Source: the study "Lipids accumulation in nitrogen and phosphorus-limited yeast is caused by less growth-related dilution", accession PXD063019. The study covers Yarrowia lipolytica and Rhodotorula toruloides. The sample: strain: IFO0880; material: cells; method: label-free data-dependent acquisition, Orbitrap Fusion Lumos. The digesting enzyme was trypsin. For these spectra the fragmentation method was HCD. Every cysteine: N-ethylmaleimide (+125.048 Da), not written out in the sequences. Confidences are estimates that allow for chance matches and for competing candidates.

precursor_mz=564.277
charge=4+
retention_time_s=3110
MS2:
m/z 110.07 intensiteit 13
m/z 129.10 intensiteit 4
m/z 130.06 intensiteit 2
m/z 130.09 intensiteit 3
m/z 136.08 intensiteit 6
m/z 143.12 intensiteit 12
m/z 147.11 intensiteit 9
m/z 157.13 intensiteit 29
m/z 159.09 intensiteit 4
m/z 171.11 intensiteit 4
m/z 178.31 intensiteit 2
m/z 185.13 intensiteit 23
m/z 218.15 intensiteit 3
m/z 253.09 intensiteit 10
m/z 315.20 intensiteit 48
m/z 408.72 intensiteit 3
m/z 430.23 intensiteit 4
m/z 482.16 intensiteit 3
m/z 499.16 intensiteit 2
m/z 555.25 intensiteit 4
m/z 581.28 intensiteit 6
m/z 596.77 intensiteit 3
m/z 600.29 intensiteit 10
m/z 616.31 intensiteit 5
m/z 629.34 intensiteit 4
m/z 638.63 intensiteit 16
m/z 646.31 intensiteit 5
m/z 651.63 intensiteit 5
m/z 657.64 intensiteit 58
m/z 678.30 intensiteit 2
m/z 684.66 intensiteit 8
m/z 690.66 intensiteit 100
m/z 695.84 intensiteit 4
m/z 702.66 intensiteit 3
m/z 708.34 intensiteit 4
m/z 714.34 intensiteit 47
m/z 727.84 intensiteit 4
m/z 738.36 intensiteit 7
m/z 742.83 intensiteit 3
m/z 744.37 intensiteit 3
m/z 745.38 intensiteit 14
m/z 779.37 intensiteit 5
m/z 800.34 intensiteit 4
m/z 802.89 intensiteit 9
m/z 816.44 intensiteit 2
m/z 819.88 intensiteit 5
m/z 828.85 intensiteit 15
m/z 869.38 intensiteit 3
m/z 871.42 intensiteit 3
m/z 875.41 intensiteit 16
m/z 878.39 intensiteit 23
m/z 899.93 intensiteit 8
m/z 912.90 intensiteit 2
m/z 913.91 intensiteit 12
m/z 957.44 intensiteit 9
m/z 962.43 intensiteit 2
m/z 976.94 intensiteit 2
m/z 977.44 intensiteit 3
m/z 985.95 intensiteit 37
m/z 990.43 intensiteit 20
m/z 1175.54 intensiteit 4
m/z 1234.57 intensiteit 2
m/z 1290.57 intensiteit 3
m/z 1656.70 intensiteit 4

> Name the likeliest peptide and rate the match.
LAVGDGHDVRPAASEYWDPAK [0.99]

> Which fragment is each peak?
110.07 = imm(H), 129.10 = y1-H2O, 130.09 = y1-NH3, 136.08 = imm(Y), 143.12 = internal AV-CO, 147.11 = y1, 157.13 = a2, 159.09 = imm(W), 171.11 = internal AV, 185.13 = b2, 218.15 = y2, 315.20 = y3, 430.23 = y4, 581.28 = y15^3, 600.29 = y16^3, 616.31 = y5, 638.63 = y17^3, 657.64 = y18^3, 690.66 = y19^3, 695.84 = y12^2, 714.34 = y20^3, 738.36 = b15^2, 745.38 = y13^2, 779.37 = y6, 802.89 = y14^2, 871.42 = y15^2, 899.93 = y16^2, 957.44 = y17^2, 976.94 = y18-H2O^2, 977.44 = y8-H2O, 985.95 = y18^2, 1234.57 = y11
Further peaks fit a co-eluting peptide: HDMDLICR (2+), giving 253.09 = b2, 499.16 = b4, 629.34 = y4, 744.37 = y5, 875.41 = y6, 990.43 = y7